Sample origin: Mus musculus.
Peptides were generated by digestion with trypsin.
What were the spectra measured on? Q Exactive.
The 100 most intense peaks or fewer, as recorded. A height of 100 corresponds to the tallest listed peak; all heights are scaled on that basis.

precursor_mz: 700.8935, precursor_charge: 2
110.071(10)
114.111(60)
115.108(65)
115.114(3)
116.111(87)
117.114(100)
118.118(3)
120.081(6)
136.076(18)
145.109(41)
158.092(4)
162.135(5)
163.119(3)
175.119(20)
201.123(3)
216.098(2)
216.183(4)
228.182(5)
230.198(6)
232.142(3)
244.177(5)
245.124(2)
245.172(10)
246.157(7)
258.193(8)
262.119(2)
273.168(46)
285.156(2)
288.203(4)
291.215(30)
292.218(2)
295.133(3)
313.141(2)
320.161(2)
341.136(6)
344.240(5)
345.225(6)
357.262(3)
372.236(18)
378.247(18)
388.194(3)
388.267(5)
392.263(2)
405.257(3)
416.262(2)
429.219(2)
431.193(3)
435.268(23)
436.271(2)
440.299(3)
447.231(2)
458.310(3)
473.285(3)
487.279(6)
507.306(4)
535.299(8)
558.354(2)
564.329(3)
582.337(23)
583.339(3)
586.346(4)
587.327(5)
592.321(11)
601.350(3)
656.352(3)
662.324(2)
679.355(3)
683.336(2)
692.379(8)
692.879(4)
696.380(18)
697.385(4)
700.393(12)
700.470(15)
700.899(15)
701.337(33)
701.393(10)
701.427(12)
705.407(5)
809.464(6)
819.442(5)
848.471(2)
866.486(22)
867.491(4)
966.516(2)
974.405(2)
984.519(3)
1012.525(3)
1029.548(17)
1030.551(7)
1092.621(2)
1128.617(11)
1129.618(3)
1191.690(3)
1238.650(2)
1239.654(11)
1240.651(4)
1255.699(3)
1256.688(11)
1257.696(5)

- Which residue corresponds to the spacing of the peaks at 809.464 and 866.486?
  Between the peaks lies a gap of 57.022, matching glycine (G), for which the residue mass is 57.021.

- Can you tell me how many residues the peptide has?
  A total of 10 residues.

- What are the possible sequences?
  [+144.1021]-QVYGLNFGSK[+144.1021] [firm, 99%]

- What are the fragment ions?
  reporter ion (114.11); reporter ion (115.11); reporter ion (115.11); reporter ion (116.11); reporter ion (117.11); reporter ion isotope (118.12); F immonium (120.08); Y immonium (136.08); tag ion (145.11); a1 (245.17); int. NF (262.12); b1 (273.17); int. GLN (285.16); y1 (291.22); y1 isotope (292.22); int. VYG (320.16); a2 (344.24); b2 (372.24); y2 (378.25); y3 (435.27); y3 isotope (436.27); a3 (507.31); b3 (535.30); y4-H2O (564.33); y4 (582.34); y4 isotope (583.34); b4 (592.32); y5-NH3 (679.36); precursor-NH3++ (692.38); precursor-NH3++ isotope (692.88); y5 (696.38); y5 isotope (697.39); b5 (705.41); y6 (809.46); b6 (819.44); y7-H2O (848.47); y7 (866.49); y7 isotope (867.49); b7 (966.52); y8-NH3 (1012.53); y8 (1029.55); y8 isotope (1030.55); y9 (1128.62); y9 isotope (1129.62)

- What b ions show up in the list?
  b1, b2, b3, b4, b5, b6 and b7.

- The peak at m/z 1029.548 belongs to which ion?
  Assignment for m/z 1029.548: y8, i.e. the last 8 residues (YGLNFGSK), charge 1+.

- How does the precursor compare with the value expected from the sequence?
  That is an error of +1.5 ppm, since the calculated m/z is 700.8924.